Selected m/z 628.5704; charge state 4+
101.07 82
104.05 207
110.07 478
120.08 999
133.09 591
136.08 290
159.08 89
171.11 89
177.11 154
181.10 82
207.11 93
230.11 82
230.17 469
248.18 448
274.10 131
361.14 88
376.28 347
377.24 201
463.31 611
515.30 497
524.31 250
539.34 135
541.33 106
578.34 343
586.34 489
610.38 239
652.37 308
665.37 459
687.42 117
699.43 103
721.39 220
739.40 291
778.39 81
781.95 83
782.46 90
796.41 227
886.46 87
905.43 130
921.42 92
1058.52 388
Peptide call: (+229.16)-FFQSFGDLSSADAIMSN(+0.98)SK(+229.16) [very strong]
Mods: a TMT 6/10/11-plex tag on the N-terminus, deamidation on N17 and a TMT 6/10/11-plex tag on K19 | Elemental formula: C106[13C]8H173N23[15N]2O36S | Precursor mass error: +4.8 ppm | Intensity explained: 56% | Protein match: Globin A1 (GLNA1, M3WVZ4) | Organism: Felis catus | Residues the ladder does not order: F5-D7, L8-I14
Marked peaks:
- 376.28: y1
- 463.31: y2
- 578.34: y3
- 665.37: y4
- 796.41: y5
- 377.24: b1
- 524.31: b2
- 652.37: b3
- 739.40: b4
- 1058.52: b7
- 778.39: y5-H2O
- 721.39: b4-H2O
- 159.08: internal SA
- 274.10: internal SAD
- 361.14: internal SSAD
- 101.07: immonium Q
- 104.05: immonium M
- 120.08: immonium F
- 230.17: intact tag

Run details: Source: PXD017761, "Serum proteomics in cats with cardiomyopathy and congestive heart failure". Material from Felis catus was analysed. The sample: material: serum. The protease here was trypsin. For these measurements the instrument was Q Exactive.